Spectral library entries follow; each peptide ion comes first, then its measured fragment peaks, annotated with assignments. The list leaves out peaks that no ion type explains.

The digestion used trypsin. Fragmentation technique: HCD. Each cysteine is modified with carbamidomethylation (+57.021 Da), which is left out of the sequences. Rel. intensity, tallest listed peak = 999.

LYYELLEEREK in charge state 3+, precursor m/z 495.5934
147.113 280 y1
215.139 249 int(EL-CO)
243.133 146 int(EL)
249.160 896 a2
258.145 60 y2-H2O
265.118 677 int(YE-CO)
277.154 194 b2
293.113 939 int(YE)
299.138 659 int(YY-CO)
327.134 301 int(YY)
406.198 264 int(YEL)
432.257 178 y3
456.178 215 int(YYE)
458.760 256 y7++
514.274 194 y8-H2O++
523.278 79 y8++
604.811 298 y9++
605.311 373 b9++
672.337 159 y5-H2O
686.345 240 y10++
690.339 889 y5
803.426 999 y6
916.509 972 y7
1027.535 176 y8-H2O
1045.548 611 y8
Probability: 99%